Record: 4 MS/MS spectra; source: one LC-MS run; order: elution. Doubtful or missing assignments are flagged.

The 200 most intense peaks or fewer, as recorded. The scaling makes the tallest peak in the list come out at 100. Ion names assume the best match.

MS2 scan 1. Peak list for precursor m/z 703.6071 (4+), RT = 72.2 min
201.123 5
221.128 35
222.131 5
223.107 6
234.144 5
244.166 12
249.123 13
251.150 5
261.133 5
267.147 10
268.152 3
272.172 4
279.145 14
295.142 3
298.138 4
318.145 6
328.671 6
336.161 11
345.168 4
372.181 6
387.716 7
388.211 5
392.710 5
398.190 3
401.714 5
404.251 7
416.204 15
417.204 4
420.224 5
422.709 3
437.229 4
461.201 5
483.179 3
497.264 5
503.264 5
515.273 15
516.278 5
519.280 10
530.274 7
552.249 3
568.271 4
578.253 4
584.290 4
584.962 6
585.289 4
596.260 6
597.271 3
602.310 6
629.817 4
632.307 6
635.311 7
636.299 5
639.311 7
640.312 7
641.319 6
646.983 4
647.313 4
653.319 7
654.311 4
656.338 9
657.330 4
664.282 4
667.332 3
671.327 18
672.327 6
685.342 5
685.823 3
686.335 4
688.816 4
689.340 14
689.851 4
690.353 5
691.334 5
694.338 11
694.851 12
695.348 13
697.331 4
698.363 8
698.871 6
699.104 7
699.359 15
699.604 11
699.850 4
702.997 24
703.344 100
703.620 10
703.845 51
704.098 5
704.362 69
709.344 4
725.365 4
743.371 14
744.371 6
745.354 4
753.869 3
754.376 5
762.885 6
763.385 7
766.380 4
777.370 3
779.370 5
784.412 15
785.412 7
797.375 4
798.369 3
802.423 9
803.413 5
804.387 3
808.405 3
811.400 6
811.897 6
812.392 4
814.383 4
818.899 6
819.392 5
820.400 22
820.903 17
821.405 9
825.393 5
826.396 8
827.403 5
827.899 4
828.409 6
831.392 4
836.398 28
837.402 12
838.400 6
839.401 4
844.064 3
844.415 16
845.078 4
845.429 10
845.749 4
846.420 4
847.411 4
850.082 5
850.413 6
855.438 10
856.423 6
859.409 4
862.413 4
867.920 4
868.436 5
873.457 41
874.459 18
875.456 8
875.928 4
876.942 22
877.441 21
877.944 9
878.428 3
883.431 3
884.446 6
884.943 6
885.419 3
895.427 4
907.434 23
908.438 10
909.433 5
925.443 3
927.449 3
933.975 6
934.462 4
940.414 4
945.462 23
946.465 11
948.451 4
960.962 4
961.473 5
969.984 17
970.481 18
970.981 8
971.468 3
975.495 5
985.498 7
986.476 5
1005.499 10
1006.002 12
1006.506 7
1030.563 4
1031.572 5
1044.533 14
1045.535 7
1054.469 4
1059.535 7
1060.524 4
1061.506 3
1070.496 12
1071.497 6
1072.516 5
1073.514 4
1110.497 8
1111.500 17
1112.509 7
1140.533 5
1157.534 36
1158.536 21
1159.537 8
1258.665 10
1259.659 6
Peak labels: 404.251: y4; 519.280: y5; 656.338: y6; 328.671: y6++; 743.371: y7; 844.415: y8; 422.709: y8++; 945.462: y9; 1044.533: y10; 1258.665: y12; 420.224: y12+++; 698.363: y13++; 762.885: y14++; 820.400: y15++; 876.942: y16++; 584.962: y16+++; 969.984: y17++; 646.983: y17+++; 1005.499: y18++; 766.380: y21+++; 279.145: b2; 416.204: b3; 515.273: b4; 602.310: b5; 689.340: b6; 345.168: b6++; 802.423: b7; 401.714: b7++; 873.457: b8; 437.229: b8++; 1059.535: b9; 530.274: b9++; 777.370: b13++; 884.446: b15++; 933.975: b16++; 690.353: b18+++; 639.311: y6-NH3; 725.365: y7-H2O; 826.396: y8-H2O; 927.449: y9-H2O; 689.851: y13-NH3++; 754.376: y14-NH3++; 811.400: y15-H2O++; 868.436: y16-NH3++; 961.473: y17-NH3++; 261.133: b2-H2O; 398.190: b3-H2O; 497.264: b4-H2O; 584.290: b5-H2O; 671.327: b6-H2O; 784.412: b7-H2O; 392.710: b7-H2O++; 855.438: b8-H2O; 699.850: b12-H2O++; 818.899: b14-H2O++; 975.495: b17-H2O++; 251.150: a2; 388.211: a3; 699.104: precursor-H2O++++; 699.359: precursor-NH3++++; 201.123: int. SL; 417.204: b3 13C; 516.278: b4 13C; 647.313: y17+++ 13C; 672.327: b6-H2O 13C; 698.871: y13++ 13C; 699.604: precursor-NH3++++ 13C; 744.371: y7 13C; 763.385: y14++ 13C; 785.412: b7-H2O 13C; 811.897: y15-H2O++ 13C; 812.392: y15-H2O++ 13C2; 820.903: y15++ 13C; 821.405: y15++ 13C2; 827.403: y8-H2O 13C; 874.459: b8 13C; 875.456: b8 13C2; 877.441: y16++ 13C; 877.944: y16++ 13C2; 884.943: b15++ 13C; 946.465: y9 13C; 970.481: y17++ 13C; 970.981: y17++ 13C2; 1006.002: y18++ 13C; 1006.506: y18++ 13C2; 1045.535: y10 13C; 1259.659: y12 13C
Top candidate: (+27.99)-LHHVSSLAWLDEHTLVTTSHDASVK
Match probability: 80%

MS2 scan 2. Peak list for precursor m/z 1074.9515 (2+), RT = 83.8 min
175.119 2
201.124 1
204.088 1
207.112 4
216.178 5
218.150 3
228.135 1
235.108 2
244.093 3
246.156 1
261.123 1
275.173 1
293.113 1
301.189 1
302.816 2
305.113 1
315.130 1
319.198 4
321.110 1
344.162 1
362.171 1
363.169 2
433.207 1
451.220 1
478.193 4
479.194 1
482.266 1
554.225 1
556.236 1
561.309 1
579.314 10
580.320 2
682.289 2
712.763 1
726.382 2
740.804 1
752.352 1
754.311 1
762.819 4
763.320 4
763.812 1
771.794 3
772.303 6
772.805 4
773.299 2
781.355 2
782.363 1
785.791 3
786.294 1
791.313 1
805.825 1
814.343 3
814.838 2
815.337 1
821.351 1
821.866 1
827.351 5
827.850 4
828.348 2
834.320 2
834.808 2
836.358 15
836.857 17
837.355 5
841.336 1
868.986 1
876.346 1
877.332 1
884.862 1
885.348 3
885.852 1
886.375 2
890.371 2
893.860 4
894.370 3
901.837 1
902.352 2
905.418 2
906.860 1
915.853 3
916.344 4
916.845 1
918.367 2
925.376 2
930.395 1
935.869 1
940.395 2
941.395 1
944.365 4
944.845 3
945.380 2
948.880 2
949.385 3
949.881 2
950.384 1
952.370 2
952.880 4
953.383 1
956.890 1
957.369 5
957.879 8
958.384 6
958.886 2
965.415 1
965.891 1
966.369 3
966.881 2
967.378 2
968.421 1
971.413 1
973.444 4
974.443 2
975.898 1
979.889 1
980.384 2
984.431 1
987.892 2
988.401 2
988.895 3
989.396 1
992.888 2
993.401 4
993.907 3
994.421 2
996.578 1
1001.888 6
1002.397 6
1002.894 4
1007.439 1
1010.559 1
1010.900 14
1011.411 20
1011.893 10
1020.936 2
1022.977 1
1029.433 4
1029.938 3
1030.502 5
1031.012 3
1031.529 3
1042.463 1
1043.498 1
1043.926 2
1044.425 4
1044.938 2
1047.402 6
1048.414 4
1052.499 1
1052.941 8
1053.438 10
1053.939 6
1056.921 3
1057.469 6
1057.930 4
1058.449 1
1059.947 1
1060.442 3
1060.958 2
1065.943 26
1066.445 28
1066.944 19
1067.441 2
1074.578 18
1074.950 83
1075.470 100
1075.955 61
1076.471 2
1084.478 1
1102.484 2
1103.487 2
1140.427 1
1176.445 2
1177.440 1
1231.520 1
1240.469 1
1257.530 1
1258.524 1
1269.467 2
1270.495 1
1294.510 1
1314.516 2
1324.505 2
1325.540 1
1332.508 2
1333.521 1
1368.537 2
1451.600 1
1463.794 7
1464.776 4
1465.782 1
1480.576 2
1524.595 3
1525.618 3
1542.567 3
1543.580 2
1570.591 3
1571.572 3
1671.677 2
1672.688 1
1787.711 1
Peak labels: 218.150: y2; 319.198: y3; 482.266: y4; 579.314: y5; 726.382: y6; 973.444: y8; 1102.484: y9; 1269.467: y10; 1368.537: y11; 762.819: y13++; 836.358: y14++; 893.860: y15++; 235.108: b2; 363.169: b3; 478.193: b4; 682.289: b6; 781.355: b7; 1047.402: b9; 1176.445: b10; 1570.591: b13; 201.124: y2-NH3; 301.189: y3-H2O; 561.309: y5-H2O; 1084.478: y9-H2O; 754.311: y13-NH3++; 827.351: y14-H2O++; 884.862: y15-H2O++; 885.348: y15-NH3++; 949.385: y16-NH3++; 984.431: y17-H2O++; 207.112: a2; 1065.943: precursor-H2O++; 1074.950: precursor++; 315.130: int. AQD; 344.162: int. PYT-H2O; 362.171: int. PYT; 433.207: int. PYTA; 479.194: b4 13C; 580.320: y5 13C; 763.320: y13++ 13C; 782.363: b7 13C; 827.850: y14-H2O++ 13C; 828.348: y14-H2O++ 13C2; 836.857: y14++ 13C; 837.355: y14++ 13C2; 885.852: y15-NH3++ 13C; 949.881: y16-NH3++ 13C; 950.384: y16-NH3++ 13C2; 974.443: y8 13C; 1048.414: b9 13C; 1066.445: precursor-H2O++ 13C; 1066.944: precursor-H2O++ 13C2; 1067.441: precursor-H2O++ 13C3; 1103.487: y9 13C; 1177.440: b10 13C
Top candidate: YAQDFGVVEESC(+57.02)FPYTAK with a potassium ion in place of a proton (+37.956 Da) (unlocalised)
Match probability: 90%

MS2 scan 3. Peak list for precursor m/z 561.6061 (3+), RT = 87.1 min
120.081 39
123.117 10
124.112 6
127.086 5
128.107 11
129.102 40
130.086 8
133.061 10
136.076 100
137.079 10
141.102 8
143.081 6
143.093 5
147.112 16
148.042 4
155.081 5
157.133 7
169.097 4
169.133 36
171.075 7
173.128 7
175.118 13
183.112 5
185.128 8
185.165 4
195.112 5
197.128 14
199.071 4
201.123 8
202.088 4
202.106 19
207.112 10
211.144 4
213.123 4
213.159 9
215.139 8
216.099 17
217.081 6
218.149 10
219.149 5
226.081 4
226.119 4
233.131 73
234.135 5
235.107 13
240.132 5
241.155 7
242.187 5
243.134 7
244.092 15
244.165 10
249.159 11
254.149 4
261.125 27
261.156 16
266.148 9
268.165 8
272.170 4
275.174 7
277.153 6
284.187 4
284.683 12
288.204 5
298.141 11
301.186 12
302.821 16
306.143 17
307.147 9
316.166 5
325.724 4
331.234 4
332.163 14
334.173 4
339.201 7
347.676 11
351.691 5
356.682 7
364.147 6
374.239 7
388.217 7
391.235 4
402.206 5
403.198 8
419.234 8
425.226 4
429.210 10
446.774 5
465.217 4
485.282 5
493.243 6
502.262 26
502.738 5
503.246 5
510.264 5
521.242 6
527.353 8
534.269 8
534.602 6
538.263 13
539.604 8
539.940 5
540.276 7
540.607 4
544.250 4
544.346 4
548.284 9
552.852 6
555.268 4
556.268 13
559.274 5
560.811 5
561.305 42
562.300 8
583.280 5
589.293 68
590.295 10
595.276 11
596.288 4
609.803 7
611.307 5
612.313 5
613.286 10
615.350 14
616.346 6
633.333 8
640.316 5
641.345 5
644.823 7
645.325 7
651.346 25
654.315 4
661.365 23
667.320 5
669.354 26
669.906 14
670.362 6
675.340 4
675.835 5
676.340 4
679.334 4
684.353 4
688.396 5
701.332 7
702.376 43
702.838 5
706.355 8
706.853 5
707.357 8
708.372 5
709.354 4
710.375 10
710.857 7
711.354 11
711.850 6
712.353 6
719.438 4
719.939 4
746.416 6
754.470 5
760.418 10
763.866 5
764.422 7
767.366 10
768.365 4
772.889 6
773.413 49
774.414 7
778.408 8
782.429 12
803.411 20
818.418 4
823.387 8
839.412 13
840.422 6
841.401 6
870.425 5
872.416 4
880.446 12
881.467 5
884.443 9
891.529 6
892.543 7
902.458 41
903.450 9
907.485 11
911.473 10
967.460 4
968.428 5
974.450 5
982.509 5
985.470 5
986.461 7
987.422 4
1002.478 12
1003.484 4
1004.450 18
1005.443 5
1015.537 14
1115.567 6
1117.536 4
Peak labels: no assignments
Top candidate: not identified

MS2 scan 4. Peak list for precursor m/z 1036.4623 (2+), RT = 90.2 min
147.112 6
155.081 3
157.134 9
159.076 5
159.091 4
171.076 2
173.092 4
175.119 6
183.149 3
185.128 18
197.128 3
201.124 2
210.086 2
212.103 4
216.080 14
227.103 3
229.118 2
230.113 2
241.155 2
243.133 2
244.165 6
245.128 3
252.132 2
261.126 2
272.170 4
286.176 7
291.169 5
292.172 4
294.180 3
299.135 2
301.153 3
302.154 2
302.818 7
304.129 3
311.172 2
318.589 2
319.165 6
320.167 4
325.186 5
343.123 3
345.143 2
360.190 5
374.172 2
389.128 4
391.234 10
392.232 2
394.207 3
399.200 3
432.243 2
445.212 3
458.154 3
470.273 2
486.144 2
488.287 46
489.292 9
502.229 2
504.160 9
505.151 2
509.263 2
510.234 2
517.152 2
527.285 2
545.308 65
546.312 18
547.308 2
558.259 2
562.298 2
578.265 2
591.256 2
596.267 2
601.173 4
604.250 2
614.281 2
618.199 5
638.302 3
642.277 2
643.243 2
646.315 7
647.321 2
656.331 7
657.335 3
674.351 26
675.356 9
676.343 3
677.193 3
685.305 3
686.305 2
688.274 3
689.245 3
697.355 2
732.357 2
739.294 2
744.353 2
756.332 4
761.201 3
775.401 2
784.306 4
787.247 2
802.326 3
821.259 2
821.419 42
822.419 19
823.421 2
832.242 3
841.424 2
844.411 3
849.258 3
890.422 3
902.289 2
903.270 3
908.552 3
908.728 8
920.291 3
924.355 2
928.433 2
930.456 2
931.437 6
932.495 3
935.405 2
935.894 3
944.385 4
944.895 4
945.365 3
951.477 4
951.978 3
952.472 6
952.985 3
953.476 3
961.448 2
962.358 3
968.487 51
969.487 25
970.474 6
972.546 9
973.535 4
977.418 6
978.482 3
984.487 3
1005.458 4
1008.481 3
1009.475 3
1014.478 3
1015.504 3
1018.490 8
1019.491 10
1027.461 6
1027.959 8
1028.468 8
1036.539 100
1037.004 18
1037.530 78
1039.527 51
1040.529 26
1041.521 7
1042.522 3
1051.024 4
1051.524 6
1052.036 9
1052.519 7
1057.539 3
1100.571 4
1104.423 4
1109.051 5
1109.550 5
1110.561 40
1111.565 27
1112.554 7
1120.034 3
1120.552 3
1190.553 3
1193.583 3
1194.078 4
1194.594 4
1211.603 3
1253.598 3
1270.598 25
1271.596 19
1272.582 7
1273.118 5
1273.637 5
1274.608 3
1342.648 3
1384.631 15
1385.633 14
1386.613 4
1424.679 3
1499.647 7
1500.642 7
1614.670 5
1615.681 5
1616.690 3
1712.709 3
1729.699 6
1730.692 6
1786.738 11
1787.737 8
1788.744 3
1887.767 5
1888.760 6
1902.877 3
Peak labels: 147.112: y1; 294.180: y2; 391.234: y3; 488.287: y4; 545.308: y5; 674.351: y6; 821.419: y7; 968.487: y8; 1039.527: y9; 1110.561: y10; 1270.598: y11; 1384.631: y12; 1499.647: y13; 1614.670: y14; 1729.699: y15; 1786.738: y16; 1887.767: y17; 944.385: y17++; 185.128: b2; 286.176: b3; 688.274: b7; 802.326: b8; 962.358: b9; 1104.423: b11; 470.273: y4-H2O; 656.331: y6-H2O; 1712.709: y15-NH3; 935.894: y17-NH3++; 325.186: b4-H2O; 784.306: b8-H2O; 157.134: a2; 1027.461: precursor-H2O++; 155.081: int. GP; 159.076: int. TG; 173.092: int. AT; 212.103: int. ATG-H2O; 230.113: int. ATG; 245.128: int. PF; 252.132: int. GPP; 389.128: int. TGS(+27.99)D; 399.200: int. GPPF; 489.292: y4 13C; 546.312: y5 13C; 657.335: y6-H2O 13C; 675.356: y6 13C; 822.419: y7 13C; 823.421: y7 13C2; 944.895: y17++ 13C; 969.487: y8 13C; 1027.959: precursor-H2O++ 13C; 1028.468: precursor-H2O++ 13C2; 1040.529: y9 13C; 1111.565: y10 13C; 1271.596: y11 13C; 1385.633: y12 13C; 1500.642: y13 13C; 1615.681: y14 13C; 1616.690: y14 13C2; 1730.692: y15 13C; 1787.737: y16 13C; 1788.744: y16 13C2; 1888.760: y17 13C
Top candidate: LATGS(+27.99)DDNC(+57.02)AAFFEGPPFK
Match probability: 90%

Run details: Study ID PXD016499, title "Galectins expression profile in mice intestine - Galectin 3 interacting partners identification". Source species: Mus musculus. Sample conditions: strain: C57BL/6; material: jejunum enterocytes. Peptides were generated by digestion with trypsin. Dissociation method: HCD.